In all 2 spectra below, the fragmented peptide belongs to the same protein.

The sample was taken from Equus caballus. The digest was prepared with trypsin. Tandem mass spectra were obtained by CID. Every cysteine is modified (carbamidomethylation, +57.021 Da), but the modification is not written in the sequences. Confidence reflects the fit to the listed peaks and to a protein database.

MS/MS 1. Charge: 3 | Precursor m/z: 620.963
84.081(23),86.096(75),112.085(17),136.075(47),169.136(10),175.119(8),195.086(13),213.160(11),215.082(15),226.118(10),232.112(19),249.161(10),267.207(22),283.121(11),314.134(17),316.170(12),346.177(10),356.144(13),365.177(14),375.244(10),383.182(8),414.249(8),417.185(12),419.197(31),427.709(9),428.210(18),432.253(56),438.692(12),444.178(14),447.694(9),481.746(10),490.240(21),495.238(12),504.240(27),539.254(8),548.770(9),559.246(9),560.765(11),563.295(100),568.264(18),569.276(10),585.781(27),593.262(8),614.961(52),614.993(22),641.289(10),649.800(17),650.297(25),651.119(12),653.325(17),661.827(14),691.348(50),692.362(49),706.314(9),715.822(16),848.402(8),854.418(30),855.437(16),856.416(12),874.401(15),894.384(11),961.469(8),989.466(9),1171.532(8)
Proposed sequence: EKGHSPEEIYQMGLSR
Certainty: 0.99
Fragment ions:
84.081(23) immonium K-NH3,86.096(75) immonium L/I,112.085(17) immonium R-NH3,136.075(47) immonium Y,169.136(10) unknown,175.119(8) y1,195.086(13) int GH,213.160(11) unknown,215.082(15) unknown,226.118(10) unknown,232.112(19) unknown,249.161(10) unknown,267.207(22) unknown,283.121(11) unknown,314.134(17) int SPE,316.170(12) unknown,346.177(10) y6^2+,356.144(13) int PEE,365.177(14) unknown,375.244(10) unknown,383.182(8) b7^2+,414.249(8) y4-H2O,417.185(12) unknown,419.197(31) y7-NH3^2+,427.709(9) y7^2+,428.210(18) unknown,432.253(56) y4,438.692(12) b8-H2O^2+,444.178(14) unknown,447.694(9) b8^2+,481.746(10) unknown,490.240(21) unknown,495.238(12) b9-H2O^2+,504.240(27) b9^2+,539.254(8) b5,548.770(9) y9^2+,559.246(9) unknown,560.765(11) unknown,563.295(100) y5,568.264(18) unknown,569.276(10) unknown,585.781(27) b10^2+,593.262(8) unknown,614.961(52) prec-H2O^3+,614.993(22) unknown,641.289(10) b11-NH3^2+,649.800(17) b11^2+,650.297(25) b11^2+ iso1,651.119(12) unknown,653.325(17) unknown,661.827(14) y11^2+,691.348(50) y6,692.362(49) unknown,706.314(9) b12-H2O^2+,715.822(16) unknown,848.402(8) unknown,854.418(30) y7,855.437(16) unknown,856.416(12) unknown,874.401(15) unknown,894.384(11) b8,961.469(8) unknown,989.466(9) b9-H2O,1171.532(8) unknown

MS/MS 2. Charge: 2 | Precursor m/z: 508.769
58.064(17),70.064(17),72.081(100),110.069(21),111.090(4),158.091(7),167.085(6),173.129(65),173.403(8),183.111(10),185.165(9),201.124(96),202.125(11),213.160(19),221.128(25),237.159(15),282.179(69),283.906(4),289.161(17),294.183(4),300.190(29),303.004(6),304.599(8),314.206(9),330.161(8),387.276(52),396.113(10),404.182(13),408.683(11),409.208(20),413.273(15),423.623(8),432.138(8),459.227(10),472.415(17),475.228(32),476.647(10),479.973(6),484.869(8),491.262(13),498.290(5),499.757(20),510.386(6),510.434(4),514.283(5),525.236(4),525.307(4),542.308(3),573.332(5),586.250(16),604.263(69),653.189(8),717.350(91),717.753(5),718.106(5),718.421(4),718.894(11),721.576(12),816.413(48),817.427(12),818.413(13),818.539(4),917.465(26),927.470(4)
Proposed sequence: VTVLEADNR
Certainty: 0.99
Fragment ions:
58.064(17) unknown,70.064(17) unknown,72.081(100) immonium V,110.069(21) unknown,111.090(4) unknown,158.091(7) y1-NH3,167.085(6) unknown,173.129(65) a2,173.403(8) unknown,183.111(10) b2-H2O,185.165(9) int VL-CO,201.124(96) b2,202.125(11) b2 iso1,213.160(19) int VL,221.128(25) unknown,237.159(15) unknown,282.179(69) b3-H2O,283.906(4) unknown,289.161(17) y2,294.183(4) unknown,300.190(29) b3,303.004(6) unknown,304.599(8) unknown,314.206(9) int TVL,330.161(8) unknown,387.276(52) unknown,396.113(10) unknown,404.182(13) y3,408.683(11) unknown,409.208(20) unknown,413.273(15) b4,423.623(8) unknown,432.138(8) unknown,459.227(10) y8^2+,472.415(17) unknown,475.228(32) y4,476.647(10) unknown,479.973(6) unknown,484.869(8) unknown,491.262(13) unknown,498.290(5) unknown,499.757(20) prec-H2O^2+,510.386(6) unknown,510.434(4) unknown,514.283(5) unknown,525.236(4) unknown,525.307(4) unknown,542.308(3) b5,573.332(5) unknown,586.250(16) y5-H2O,604.263(69) y5,653.189(8) unknown,717.350(91) y6,717.753(5) unknown,718.106(5) unknown,718.421(4) unknown,718.894(11) unknown,721.576(12) unknown,816.413(48) y7,817.427(12) unknown,818.413(13) unknown,818.539(4) unknown,917.465(26) y8,927.470(4) unknown

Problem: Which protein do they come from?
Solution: L-amino-acid oxidase (IL4I1, A0A5F5PJ15).

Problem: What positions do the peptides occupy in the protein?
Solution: VTVLEADNR (107-115), EKGHSPEEIYQMGLSR (196-211).

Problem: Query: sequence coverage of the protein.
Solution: The peptides cover 25 of the 581 residues, i.e. 4%.